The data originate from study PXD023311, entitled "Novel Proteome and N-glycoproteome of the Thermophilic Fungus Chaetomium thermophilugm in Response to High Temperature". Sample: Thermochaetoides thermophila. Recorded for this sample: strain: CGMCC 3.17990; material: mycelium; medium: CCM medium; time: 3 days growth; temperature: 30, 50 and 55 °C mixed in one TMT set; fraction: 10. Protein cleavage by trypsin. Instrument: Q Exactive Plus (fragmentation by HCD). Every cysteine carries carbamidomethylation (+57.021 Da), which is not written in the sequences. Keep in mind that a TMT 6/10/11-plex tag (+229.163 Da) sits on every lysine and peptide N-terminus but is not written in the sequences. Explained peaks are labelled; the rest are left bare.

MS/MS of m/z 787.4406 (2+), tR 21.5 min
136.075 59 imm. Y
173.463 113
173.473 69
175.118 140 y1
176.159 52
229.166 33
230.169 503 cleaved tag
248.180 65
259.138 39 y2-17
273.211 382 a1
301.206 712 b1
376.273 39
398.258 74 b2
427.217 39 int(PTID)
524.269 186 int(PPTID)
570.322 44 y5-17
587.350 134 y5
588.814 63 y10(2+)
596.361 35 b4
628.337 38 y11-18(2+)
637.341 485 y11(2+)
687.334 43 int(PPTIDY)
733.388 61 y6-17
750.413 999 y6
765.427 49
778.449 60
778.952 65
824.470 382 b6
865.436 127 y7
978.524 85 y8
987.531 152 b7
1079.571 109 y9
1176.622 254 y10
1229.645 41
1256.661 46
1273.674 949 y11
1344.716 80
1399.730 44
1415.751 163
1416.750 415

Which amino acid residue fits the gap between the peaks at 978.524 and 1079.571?
The spacing comes out at 101.047. That corresponds to threonine (T), residue mass 101.048.

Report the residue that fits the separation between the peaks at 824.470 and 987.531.
Peak-to-peak difference 163.061; matches tyrosine (Y), residue mass 163.063.

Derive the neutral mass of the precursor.
1572.867 Da, which is the difference m/z − 1.00728 multiplied by 2.

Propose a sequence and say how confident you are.
APPTIDYPLTTR - almost certain

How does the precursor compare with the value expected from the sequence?
-3.0 ppm, based on a calculated m/z of 787.4430.

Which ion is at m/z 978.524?
The peak at m/z 978.524 comes from y8, that is, the last 8 residues (IDYPLTTR), charge 1+.